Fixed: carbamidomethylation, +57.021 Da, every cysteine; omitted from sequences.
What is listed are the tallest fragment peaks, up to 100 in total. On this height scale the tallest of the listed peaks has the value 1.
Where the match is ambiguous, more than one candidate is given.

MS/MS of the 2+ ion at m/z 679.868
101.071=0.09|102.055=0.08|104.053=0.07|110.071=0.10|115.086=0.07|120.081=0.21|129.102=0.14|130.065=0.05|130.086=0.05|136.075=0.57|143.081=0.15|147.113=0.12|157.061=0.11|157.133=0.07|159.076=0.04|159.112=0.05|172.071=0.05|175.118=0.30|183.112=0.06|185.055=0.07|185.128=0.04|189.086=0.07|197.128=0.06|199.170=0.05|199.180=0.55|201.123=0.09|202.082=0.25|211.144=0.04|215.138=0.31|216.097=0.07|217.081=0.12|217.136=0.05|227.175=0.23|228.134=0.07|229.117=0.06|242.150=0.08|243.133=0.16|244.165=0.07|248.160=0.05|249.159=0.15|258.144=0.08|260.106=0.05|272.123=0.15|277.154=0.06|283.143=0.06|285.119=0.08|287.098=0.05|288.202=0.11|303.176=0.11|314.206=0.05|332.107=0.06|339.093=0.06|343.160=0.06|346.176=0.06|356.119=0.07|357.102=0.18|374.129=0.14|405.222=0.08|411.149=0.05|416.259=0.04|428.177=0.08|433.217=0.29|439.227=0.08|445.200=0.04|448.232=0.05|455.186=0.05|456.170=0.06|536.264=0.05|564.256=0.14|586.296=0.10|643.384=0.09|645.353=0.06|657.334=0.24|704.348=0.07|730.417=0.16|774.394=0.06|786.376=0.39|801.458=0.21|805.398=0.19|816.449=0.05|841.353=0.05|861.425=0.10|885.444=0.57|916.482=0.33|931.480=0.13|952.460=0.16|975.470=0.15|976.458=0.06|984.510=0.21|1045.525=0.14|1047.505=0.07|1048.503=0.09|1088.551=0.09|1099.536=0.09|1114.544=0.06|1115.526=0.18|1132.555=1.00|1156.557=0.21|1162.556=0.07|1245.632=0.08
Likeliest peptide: ILSEDASNLLQR
Certainty: 0.99
Chemical formula: C57H99N17O21
Calculated monoisotopic mass: 1357.7201 Da
Matched intensity: 29%
Cleavages seen: 10 of 11
Neutral mass: 1357.721 Da
Stretches of unproven order: N8-L9
Assignments:
mz,ion
175.118,y1
303.176,y2
416.259,y3
643.384,y5
730.417,y6
801.458,y7
916.482,y8
1045.525,y9
1132.555,y10
1245.632,y11
227.175,b2
314.206,b3
1114.544,y10-18
1115.526,y10-17
199.180,a2
332.107,SED internal
101.071,immonium Q
102.055,immonium E
Probably co-isolated: AAELNSELEDLR/2 at m/z 680.34, with b2 143.081, b3 272.123, y2 288.202, y5 645.353, y6 774.394, y7 861.425, y8 975.470, y9 1088.551

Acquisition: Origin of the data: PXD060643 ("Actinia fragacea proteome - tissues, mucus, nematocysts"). The sample was prepared from Actinia fragacea. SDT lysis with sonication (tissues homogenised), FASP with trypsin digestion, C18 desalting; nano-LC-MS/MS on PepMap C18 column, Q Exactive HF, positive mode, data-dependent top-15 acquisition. Sample details: material: nematocysts; extract: SDT buffer protein extract, trypsin digest. Protein digestion was performed with trypsin. The spectra were recorded on Q Exactive HF.